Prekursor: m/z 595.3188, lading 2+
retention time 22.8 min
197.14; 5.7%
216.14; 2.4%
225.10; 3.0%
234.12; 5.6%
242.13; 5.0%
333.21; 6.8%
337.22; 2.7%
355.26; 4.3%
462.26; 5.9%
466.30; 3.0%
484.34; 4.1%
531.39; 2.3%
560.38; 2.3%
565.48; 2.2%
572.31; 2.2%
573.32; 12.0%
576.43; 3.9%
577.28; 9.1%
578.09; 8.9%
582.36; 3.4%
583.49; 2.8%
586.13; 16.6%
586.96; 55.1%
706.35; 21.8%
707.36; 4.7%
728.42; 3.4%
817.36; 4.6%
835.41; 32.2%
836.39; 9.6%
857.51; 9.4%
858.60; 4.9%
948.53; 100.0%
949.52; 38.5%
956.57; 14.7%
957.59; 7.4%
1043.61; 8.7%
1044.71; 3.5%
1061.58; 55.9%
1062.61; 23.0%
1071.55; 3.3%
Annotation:
- 234.12: y2
- 333.21: y3
- 462.26: y4
- 706.35: y6
- 835.41: y7
- 948.53: y8
- 1061.58: y9
- 531.39: y9++
- 242.13: b2
- 355.26: b3
- 484.34: b4
- 728.42: b6
- 857.51: b7
- 956.57: b8
- 1043.61: b9
- 216.14: y2-H2O
- 573.32: y5-H2O
- 817.36: y7-H2O
- 225.10: b2-NH3
- 337.22: b3-H2O
- 466.30: b4-H2O
- 582.36: b5-NH3
- 586.13: parent-H2O++
- 707.36: y6 isotope
- 836.39: y7 isotope
- 858.60: b7 isotope
- 949.52: y8 isotope
- 957.59: b8 isotope
- 1044.71: b9 isotope
- 1062.61: y9 isotope
Peptide candidates:
- KIIEDEEVSK 0.99
Modified residues: none
Molecular formula: C51H88N12O20
Backbone bonds with an ion: 8 of 9
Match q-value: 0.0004
Taxon: Butyrivibrio fibrisolvens
Observed mass: 1188.623 Da

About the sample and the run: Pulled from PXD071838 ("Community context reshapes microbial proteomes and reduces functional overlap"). Seven gut bacterial species were grown in YCFA medium with wheat straw fiber or fructose as single cultures, pairwise cultures and four-member consortia to test how community partners reshape each species' proteome. Cell pellets and culture supernatants were profiled by GeLC-MS/MS or fractionated shotgun proteomics. Digestion of the proteins employed trypsin. Precursors were fragmented using CID. Fragments were measured at unit resolution, so match them within 0.5 m/z.